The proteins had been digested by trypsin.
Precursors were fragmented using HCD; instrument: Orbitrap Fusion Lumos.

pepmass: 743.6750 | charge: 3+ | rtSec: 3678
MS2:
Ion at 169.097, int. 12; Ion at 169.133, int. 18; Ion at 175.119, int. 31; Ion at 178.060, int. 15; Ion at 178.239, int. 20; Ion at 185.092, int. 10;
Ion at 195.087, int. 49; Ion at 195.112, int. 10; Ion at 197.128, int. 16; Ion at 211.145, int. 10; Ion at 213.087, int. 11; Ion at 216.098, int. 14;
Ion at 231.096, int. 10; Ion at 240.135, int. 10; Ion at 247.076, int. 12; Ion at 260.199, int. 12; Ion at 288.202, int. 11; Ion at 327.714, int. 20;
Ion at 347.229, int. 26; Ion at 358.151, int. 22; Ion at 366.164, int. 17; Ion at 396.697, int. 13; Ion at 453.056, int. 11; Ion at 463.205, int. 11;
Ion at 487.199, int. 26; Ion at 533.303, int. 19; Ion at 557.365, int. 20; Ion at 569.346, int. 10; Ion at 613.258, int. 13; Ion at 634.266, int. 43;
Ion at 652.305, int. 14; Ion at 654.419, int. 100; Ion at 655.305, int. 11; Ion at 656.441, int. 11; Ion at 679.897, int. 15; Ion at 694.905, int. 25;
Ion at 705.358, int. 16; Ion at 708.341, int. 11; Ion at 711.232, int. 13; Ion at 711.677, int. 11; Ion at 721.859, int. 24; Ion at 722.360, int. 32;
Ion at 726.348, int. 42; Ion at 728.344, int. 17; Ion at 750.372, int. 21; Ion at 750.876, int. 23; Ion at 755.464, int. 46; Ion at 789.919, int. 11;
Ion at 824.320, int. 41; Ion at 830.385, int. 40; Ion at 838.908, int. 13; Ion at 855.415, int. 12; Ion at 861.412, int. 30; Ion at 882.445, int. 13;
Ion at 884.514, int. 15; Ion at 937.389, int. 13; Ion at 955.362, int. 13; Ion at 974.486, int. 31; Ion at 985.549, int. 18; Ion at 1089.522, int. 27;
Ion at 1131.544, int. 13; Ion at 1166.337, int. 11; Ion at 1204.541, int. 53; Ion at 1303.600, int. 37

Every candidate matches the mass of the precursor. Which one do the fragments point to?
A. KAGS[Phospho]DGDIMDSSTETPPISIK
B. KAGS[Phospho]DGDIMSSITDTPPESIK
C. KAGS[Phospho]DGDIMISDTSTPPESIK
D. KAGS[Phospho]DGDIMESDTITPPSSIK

(A)

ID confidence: confident, 99%
Assignments: 654.42 (y(6)+) | 755.46 (y(7)+) | 726.35 (b(8)-H3PO4+) | 824.32 (b(8)+) | 347.23 (y(3)+) | 750.88 (y(14)-H2O++) | 557.37 (y(5)+) | 327.71 (y(6)++) | 985.55 (y(9)+) | 884.51 (y(8)+) | 613.26 (b(7)-H3PO4+) | 711.23 (b(7)+) | 955.36 (b(9)+) | 260.20 (y(2)+) | 240.14 (b(3)-NH3+)